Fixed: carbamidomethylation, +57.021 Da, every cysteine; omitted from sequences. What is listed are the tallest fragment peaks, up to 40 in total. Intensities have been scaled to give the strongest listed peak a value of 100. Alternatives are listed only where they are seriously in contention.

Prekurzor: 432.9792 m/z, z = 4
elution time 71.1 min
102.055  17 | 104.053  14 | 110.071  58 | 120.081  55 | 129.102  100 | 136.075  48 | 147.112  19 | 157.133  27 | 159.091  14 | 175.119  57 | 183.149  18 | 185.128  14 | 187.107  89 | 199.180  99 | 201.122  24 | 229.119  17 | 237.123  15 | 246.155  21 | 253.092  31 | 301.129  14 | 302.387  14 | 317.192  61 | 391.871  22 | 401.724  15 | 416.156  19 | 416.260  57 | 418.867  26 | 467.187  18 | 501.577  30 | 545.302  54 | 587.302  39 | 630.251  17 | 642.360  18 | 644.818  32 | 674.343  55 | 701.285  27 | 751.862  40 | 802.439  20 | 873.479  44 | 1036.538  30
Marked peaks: y1 at 175.12 | y2 at 246.16 | y3 at 317.19 | y4 at 416.26 | y5 at 545.30 | y6 at 674.34 | y7 at 802.44 | y7++ at 401.72 | y8 at 873.48 | y9 at 1036.54 | y10++ at 587.30 | y10+++ at 391.87 | y11++ at 644.82 | y13++ at 751.86 | y13+++ at 501.58 | a2 at 199.18 | int(ID-CO) at 201.12 | int(ID) at 229.12 | int(N[Deamidated]H) at 253.09 | int(HY) at 301.13 | int(N[Deamidated]HY) at 416.16 | int(DVN[Deamidated]H) at 467.19 | immonium E at 102.06 | immonium H at 110.07 | immonium Y at 136.08
Call: LIDVN[Deamidated]HYAKEEVAAR (0.95)
Modified residues: deamidation on N5 | Precursor mass error: +2.0 ppm | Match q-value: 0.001 | Neutral mass: 1727.888 Da | Residues the ladder does not order: D3-V4

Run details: The study's record names Mus musculus and Rattus norvegicus. Recorded for this sample: material: brain membrane fraction; treatment: none (input membranes); method: Q Exactive HF-X, HCD top25. The enzyme used for digestion was trypsin. Fragment ions were generated by HCD.